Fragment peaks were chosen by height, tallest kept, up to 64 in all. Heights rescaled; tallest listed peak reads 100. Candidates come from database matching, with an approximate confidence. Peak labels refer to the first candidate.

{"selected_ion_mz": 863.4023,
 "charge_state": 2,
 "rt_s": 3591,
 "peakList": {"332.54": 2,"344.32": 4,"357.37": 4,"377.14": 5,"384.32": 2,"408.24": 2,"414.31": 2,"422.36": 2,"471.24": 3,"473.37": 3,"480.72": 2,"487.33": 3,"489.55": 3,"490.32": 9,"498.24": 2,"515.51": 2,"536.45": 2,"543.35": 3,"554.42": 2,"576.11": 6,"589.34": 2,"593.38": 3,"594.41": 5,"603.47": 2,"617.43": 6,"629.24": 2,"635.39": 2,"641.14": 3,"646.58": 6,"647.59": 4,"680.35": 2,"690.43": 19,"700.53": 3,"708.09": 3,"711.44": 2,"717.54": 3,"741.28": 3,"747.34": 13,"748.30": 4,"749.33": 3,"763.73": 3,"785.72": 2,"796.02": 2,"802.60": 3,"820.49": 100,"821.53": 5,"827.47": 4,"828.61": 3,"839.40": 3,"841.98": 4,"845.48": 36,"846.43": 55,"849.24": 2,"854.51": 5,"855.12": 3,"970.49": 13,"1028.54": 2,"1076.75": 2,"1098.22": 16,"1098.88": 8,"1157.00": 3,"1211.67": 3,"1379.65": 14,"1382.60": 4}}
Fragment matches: 344.32: y2 | 594.41: y4 | 741.28: y5 | 970.49: y7 | 1098.22: y8 | 1211.67: y9 | 1379.65: y11 | 690.43: y11(2+) | 747.34: y12(2+) | 1382.60: b12 | 490.32: y3-NH3 | 839.40: y6-NH3 | 498.24: b5-NH3 | 487.33: a5
Leading candidate: MTNPAIQNDFSYYR[Label:13C(6)] (prob. 0.99)
Molecular formula: C70[13C]6H110N20O24S; Monoisotopic mass: 1724.7924 Da; Share of listed intensity explained: 25%; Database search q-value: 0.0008; Order taken from the database: M1-T2, P4-A5, N8-D9, S11-Y12, Y13-R14

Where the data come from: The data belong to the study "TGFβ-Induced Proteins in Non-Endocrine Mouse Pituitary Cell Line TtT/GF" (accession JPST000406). This sample is of Mus musculus origin. Digestion of the proteins employed trypsin. The peptides were measured on LTQ Orbitrap. Fragments were measured at unit resolution, so match them within 0.5 m/z.